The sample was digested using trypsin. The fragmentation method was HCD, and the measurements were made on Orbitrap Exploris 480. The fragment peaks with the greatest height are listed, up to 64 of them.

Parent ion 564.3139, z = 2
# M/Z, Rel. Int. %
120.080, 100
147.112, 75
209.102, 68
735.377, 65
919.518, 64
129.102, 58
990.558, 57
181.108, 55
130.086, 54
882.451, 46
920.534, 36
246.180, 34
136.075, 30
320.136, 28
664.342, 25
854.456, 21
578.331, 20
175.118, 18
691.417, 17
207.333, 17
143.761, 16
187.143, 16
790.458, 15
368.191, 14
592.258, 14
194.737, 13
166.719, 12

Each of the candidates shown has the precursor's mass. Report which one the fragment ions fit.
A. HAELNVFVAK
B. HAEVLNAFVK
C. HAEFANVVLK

B = HAEVLNAFVK. Count the b and y ions that match: 5 for A, 11 for B and 4 for C.

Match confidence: very high
Fragment annotation:
- y1, 147.112
- y2, 246.180
- y5, 578.331
- y6, 691.417
- y8, 919.518
- y9, 990.558
- b2, 209.102
- b6, 664.342
- b7, 735.377
- b7++, 368.191
- b8, 882.451
- y1-H2O, 129.102
- y1-NH3, 130.086
- b3-H2O, 320.136
- a2, 181.108
- Imm-F, 120.080